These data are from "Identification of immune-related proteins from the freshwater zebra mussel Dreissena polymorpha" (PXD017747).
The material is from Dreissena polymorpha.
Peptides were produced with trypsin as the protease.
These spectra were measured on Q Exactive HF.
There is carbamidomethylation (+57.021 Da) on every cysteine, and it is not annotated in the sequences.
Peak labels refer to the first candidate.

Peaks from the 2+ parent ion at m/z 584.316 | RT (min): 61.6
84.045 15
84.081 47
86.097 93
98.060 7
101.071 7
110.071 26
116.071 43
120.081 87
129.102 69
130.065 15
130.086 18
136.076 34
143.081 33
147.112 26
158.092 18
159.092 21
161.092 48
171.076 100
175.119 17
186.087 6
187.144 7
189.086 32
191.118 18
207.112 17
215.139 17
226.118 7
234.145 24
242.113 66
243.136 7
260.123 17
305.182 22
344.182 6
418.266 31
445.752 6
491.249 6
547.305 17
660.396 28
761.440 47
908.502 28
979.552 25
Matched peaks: 147.112 = y1 | 234.145 = y2 | 305.182 = y3 | 418.266 = y4 | 547.305 = y5 | 660.396 = y6 | 761.440 = y7 | 908.502 = y8 | 979.552 = y9 | 189.086 = b2 | 260.123 = b3 | 129.102 = y1-H2O | 130.086 = y1-NH3 | 445.752 = y8-H2O++ | 171.076 = b2-H2O | 242.113 = b3-H2O | 161.092 = a2 | 187.144 = internal TL-CO | 215.139 = internal TL | 243.136 = internal LE | 344.182 = internal TLE | 491.249 = internal FTLE | 84.045 = Imm-E-H2O | 84.081 = Imm-K-NH3 | 86.097 = Imm-L/I | 120.081 = Imm-F
Match: STAFTLEIASK [99%]
Modified residues: none
Matched intensity: 77%
Residues whose order the peaks leave open: S1-T2